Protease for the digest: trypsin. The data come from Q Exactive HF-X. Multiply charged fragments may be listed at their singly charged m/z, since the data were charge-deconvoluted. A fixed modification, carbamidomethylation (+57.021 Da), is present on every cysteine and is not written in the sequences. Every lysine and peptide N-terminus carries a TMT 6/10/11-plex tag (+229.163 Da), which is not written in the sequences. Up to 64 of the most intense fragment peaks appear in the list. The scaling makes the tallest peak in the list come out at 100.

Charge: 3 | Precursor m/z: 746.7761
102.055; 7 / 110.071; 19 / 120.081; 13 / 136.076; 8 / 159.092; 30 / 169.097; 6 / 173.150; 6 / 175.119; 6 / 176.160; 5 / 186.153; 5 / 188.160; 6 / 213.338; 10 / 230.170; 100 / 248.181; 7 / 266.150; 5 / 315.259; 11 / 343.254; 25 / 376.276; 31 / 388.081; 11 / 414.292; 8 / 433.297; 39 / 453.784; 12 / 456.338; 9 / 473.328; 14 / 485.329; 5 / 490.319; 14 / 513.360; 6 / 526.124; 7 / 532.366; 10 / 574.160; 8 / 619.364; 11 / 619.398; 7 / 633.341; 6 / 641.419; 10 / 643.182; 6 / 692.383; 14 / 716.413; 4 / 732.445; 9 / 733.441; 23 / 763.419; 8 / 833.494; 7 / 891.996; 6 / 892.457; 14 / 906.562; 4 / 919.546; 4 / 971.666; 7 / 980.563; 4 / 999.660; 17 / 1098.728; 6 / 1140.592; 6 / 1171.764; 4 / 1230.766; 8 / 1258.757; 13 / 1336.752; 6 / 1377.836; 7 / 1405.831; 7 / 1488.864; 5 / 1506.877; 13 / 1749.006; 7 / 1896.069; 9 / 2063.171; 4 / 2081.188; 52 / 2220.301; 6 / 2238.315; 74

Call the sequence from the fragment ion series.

The precursor m/z of 746.7761 at charge 3+ translates to a neutral mass of 2237.306 Da.

Reading from the C-terminal end, the y series starts at water plus a proton (19.018):
y1 376.276: +357.258 = K(+229.16)
y2 490.319: +114.043 = N
y3 619.364: +129.045 = E
y4 732.445: +113.081 = L/I
y5 833.494: +101.049 = T
y6 980.563: +147.069 = F
y7 1140.592: +160.029 = C(+57.02)
y(n) 1896.069: +755.477 = a stretch of undetermined residues
Mass difference, last y ion to MH+: 342.24 = L/I with the terminal +229.16

From a start of one proton (1.007), the b ions read from the N-terminal end:
b1 343.254: +342.247 = L/I with the terminal +229.16
b2 456.338: +113.084 = L/I
b3 513.360: +57.022 = G
b5 999.660: +486.300 = a gap, perhaps E + K(+229.16)
b6 1098.728: +99.068 = V
b7 1258.757: +160.029 = C(+57.02)
b8 1405.831: +147.074 = F
b9 1506.877: +101.046 = T
b11 1749.006: +242.129 = a gap, perhaps E + L/I
Mass difference, last b ion to MH+ minus H2O: 471.30 = a gap, perhaps K(+229.16) + N

These steps get as far as LLG<gap 486.300>VCFTLENK, leaving the gaps open. Mass does not tell L from I, so L stands for either.

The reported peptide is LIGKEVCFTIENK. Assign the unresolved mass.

K(tmt)E weighs 486.300, for the gap of 486.300.
Total: 2237.306 Da calculated, 2237.306 Da from the precursor.

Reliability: firm
Annotated peaks: immonium E 102.055, immonium F 120.081, tag ion 230.170, a1+ 315.259, b1+ 343.254, y1+ 376.276, b2+ 456.338, y2+ 490.319, b3+ 513.360, y3+ 619.364, y4+ 732.445, y5+ 833.494, y11++ 891.996, a5+ 971.666, y6+ 980.563, b5+ 999.660, b6+ 1098.728, y7+ 1140.592, a7+ 1230.766, b7+ 1258.757, a8+ 1377.836, b8+ 1405.831, b9-H2O+ 1488.864, b9+ 1506.877, b11+ 1749.006, y12+ 1896.069, precursor+ 2238.315